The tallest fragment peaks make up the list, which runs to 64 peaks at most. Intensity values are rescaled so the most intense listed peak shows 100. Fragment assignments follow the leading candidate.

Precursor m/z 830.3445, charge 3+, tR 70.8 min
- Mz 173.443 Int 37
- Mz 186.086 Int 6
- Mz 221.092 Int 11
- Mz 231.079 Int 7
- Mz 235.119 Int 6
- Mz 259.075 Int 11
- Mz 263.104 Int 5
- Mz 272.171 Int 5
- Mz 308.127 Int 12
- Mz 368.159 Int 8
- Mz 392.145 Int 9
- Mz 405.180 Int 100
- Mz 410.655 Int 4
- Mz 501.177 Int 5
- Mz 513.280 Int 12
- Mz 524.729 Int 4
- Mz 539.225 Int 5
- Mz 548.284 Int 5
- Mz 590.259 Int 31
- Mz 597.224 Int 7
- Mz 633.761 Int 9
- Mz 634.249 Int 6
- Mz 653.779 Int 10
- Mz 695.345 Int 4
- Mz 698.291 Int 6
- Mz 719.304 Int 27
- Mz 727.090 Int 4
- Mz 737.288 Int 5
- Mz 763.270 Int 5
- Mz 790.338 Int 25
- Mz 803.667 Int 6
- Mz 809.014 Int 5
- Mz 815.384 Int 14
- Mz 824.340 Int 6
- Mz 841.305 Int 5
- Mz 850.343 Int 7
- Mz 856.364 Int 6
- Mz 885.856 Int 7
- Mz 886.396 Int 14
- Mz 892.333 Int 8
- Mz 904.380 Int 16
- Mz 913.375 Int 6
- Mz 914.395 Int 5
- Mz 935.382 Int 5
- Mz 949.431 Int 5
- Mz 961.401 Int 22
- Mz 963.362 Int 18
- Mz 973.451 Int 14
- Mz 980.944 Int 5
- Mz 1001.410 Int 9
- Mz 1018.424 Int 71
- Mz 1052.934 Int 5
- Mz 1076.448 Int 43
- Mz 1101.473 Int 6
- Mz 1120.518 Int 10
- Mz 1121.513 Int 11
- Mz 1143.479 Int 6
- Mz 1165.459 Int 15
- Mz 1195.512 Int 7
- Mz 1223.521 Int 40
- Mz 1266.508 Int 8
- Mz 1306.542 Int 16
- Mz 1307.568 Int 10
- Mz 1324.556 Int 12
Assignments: y2 +C[+58.0055]K 308.127, y3 +P 405.180, y5 +GQ 590.259, y6 +E 719.304, y7 +A 790.338, y8 +N 904.380, y9 +G 961.401, y10 +G 1018.424, y11 +M[+15.9949] 1165.459, y12 +T 1266.508, y12++ 633.761, b2 +YG 221.092, b3 +F 368.159, b7 892.333, b8 +A 963.362, b9 +L 1076.448, b10 +F 1223.521, b11 +T 1324.556, b15++ 850.343, b16++ +A 885.856, y13-H2O++ 698.291, y19-NH3++ 1052.934, b11-H2O 1306.542, b11-H2O++ 653.779, precursor-CH4SO+++ 809.014, precursor-H2O+++ 824.340, int. NA 186.086, int. C[+58.0055]P-CO 231.079, int. PH 235.119, int. C[+58.0055]P 259.075, int. PHEAL 548.284, int. PHEALF 695.345
Call: YGFC[+58.0055]PHEALFTM[+15.9949]GGNAEGQPC[+58.0055]K (very strong)
Modified residues: carboxymethylation on C4, oxidation on M12 and carboxymethylation on C21
Mass error: -0.7 ppm
Matched intensity: 69%
Bonds covered: 15 of 21
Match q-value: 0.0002
Neutral mass: 2488.012 Da

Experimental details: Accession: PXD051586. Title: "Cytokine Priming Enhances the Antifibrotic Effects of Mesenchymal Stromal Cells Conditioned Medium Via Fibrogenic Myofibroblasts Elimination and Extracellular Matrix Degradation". Sample species: Homo sapiens. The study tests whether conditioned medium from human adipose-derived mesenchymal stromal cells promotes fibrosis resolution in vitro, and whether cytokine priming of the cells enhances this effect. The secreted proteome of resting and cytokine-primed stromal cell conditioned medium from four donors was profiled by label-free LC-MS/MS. Conditions of this sample: strain: adipose-derived mesenchymal stromal cells; material: conditioned medium; treatment: none (resting); extract: proteins retained on 3 kDa filter. Digestion was done with trypsin. For these measurements the instrument was Orbitrap Fusion.